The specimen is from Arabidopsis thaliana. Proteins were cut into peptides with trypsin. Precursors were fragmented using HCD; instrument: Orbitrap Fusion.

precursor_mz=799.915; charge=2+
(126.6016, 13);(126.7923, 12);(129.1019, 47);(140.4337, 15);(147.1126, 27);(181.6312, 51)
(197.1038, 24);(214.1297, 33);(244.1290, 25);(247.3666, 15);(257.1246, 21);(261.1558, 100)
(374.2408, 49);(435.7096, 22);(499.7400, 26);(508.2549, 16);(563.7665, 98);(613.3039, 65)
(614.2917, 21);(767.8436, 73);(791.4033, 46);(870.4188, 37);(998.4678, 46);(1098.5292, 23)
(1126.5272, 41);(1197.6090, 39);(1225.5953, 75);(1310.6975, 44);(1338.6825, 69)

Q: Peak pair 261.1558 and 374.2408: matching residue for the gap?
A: The peaks are 113.0850 apart, matching leucine or isoleucine (L/I) with residue mass 113.0841.

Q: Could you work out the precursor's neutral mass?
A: The value is 1597.815 Da, the product of (m/z − 1.00728) and 2.

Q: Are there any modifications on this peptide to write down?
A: No.

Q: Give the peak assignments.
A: 129.1019 is y1-H2O | 147.1126 is y1 | 197.1038 is b2-NH3 | 214.1297 is b2 | 244.1290 is y2-NH3 | 257.1246 is internal-QQ | 261.1558 is y2 | 374.2408 is y3 | 435.7096 is b8++ | 499.7400 is b9++ | 563.7665 is b10++ | 613.3039 is b11++ | 614.2917 is b6 | 791.4033 is p-NH3++ | 870.4188 is b8 | 998.4678 is b9 | 1098.5292 is a10 | 1126.5272 is b10 | 1225.5953 is b11 | 1338.6825 is b12

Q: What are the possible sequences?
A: GRPSSEQQQQVINK
ID confidence: 99%

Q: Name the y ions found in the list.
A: y1, y2 and y3.